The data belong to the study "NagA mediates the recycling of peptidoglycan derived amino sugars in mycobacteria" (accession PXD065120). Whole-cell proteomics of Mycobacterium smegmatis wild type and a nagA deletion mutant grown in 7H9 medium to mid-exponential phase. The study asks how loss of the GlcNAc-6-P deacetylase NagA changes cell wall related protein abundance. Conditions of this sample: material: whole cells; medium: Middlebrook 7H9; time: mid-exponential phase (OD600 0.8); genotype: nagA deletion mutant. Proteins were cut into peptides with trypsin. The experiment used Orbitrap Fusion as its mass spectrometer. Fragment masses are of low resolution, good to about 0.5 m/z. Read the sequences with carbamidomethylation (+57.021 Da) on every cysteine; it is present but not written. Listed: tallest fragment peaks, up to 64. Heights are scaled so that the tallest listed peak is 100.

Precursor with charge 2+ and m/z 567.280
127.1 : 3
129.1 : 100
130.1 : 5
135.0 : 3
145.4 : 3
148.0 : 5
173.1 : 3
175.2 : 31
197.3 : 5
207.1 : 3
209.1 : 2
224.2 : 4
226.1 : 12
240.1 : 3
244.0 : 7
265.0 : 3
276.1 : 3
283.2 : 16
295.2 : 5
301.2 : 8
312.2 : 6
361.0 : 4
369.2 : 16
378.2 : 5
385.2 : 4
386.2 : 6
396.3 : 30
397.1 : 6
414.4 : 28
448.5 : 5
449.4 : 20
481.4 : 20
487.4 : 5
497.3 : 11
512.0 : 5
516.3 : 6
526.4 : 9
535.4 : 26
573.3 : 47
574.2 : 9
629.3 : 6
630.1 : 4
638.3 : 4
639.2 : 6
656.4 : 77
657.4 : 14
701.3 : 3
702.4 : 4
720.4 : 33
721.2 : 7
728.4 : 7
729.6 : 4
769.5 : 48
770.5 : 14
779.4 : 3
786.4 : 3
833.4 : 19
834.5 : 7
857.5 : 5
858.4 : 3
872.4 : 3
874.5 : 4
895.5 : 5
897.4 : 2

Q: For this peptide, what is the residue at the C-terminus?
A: Arginine, written R.

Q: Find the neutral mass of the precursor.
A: A neutral mass of 1132.545 Da follows from (m/z − 1.00728) × 2.

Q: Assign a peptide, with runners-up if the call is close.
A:
1. GDKLM(ox)GFGHR - 0.99

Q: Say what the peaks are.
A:
mz,ion
573.3,y5
720.4,y6
175.2,y1
396.3,b4-18
414.4,b4
481.4,y8^2
833.4,y7
283.2,b3-18
369.2,y3
574.2,y5 isotope
301.2,b3
834.5,y7 isotope
721.2,y6 isotope
516.3,y4
386.2,a4
312.2,y2
397.1,b4-18 isotope
295.2,y2-17
702.4,y6-18
173.1,b2